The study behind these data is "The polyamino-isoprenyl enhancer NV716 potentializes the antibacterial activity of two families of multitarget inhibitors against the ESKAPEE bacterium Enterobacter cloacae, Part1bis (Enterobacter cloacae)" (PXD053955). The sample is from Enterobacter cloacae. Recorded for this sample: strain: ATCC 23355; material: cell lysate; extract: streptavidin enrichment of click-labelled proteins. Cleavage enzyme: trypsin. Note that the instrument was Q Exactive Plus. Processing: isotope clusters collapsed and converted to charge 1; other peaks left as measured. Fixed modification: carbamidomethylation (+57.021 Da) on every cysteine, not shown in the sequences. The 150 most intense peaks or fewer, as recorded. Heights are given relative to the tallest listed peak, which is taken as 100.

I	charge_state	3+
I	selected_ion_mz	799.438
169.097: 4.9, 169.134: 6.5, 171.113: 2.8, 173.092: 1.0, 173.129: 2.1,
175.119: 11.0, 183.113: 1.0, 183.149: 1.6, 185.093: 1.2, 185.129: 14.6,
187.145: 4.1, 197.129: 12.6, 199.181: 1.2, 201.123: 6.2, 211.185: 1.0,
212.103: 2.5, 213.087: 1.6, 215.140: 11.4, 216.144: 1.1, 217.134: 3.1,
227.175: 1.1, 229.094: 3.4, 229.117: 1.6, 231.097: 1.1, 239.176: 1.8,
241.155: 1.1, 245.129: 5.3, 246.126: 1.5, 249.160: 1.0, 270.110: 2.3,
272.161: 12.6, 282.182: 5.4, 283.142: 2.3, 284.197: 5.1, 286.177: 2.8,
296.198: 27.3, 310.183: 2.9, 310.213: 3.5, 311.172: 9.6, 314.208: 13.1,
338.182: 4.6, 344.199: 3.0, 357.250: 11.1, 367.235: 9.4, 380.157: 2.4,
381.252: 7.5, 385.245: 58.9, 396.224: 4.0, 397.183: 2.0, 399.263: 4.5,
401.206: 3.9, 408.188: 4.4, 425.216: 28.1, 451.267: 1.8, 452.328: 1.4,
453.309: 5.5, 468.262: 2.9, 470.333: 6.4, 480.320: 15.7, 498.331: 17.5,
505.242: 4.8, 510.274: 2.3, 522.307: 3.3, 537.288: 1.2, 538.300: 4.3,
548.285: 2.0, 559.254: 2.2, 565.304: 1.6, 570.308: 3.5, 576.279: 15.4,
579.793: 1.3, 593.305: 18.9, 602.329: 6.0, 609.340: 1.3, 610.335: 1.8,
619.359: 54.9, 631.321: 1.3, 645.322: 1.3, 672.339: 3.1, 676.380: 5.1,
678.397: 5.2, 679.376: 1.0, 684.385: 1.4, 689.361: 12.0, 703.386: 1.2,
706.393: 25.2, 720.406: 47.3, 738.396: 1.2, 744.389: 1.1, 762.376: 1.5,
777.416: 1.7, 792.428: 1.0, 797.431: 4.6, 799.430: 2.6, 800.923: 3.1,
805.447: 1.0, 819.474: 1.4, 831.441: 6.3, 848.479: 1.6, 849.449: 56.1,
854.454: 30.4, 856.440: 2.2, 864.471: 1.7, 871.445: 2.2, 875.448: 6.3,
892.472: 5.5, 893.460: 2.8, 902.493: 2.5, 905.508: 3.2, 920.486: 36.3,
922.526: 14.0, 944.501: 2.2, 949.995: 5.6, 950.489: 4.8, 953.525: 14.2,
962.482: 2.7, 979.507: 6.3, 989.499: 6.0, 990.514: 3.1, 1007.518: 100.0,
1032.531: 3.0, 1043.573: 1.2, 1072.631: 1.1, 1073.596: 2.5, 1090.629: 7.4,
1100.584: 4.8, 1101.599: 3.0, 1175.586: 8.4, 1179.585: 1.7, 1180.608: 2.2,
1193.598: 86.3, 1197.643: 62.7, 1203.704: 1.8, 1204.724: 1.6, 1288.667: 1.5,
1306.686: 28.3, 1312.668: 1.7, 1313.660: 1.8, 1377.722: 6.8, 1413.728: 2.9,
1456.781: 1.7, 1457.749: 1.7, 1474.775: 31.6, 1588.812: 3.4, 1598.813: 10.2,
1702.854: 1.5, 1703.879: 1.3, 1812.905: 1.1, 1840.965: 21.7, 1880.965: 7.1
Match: LTVAIPVNNPALWSAETPALYR, secure, 99%
Molecular formula: C111H174N28O31; Theoretical neutral mass: 2395.2900 Da; Explained intensity: 70%; Taxon: Enterobacter cloacae; Observed mass: 2395.292 Da; Order not fixed by the main ion series: L1-T2, P6-V7
Annotated peaks:
mz,ion
169.10,internal-PA
171.11,internal-VA
173.13,internal-TV-CO
175.12,y1
183.11,internal-TV-H2O
185.13,internal-AI
187.15,a2
197.13,b2-H2O
201.12,internal-TV
212.10,internal-NP
213.09,internal-ET-H2O
215.14,b2
216.14,b2 isotope
229.09,internal-NN
231.10,internal-ET
272.16,internal-TVA
282.18,internal-AIP
283.14,internal-NPA
284.20,internal-VAI
296.20,b3-H2O
310.18,y5++
310.21,internal-IPV
311.17,internal-PVN
314.21,b3
338.18,y2
357.25,a4
367.24,b4-H2O
381.25,internal-VAIP
385.25,b4
396.22,internal-NPAL
397.18,internal-NNPA
425.22,internal-PVNN
451.27,y3
468.26,internal-PALW
470.33,a5
480.32,b5-H2O
498.33,b5
522.31,y4
593.31,internal-PVNNPA
602.33,y5-NH3
619.36,y5
689.36,y12++
703.39,y6-NH3
720.41,y6
831.44,y7-H2O
849.45,y7
905.51,b9-NH3
920.49,y8
950.00,y17++
950.49,y17++ isotope
989.50,y9-H2O
1007.52,y9
1073.60,b11-NH3
1090.63,b11
1175.59,y10-H2O
1193.60,y10
1203.70,b12
1288.67,y11-H2O
1306.69,y11
1377.72,y12
1457.75,y13-NH3
1474.78,y13
1588.81,y14
1702.85,y15
1880.97,y17-H2O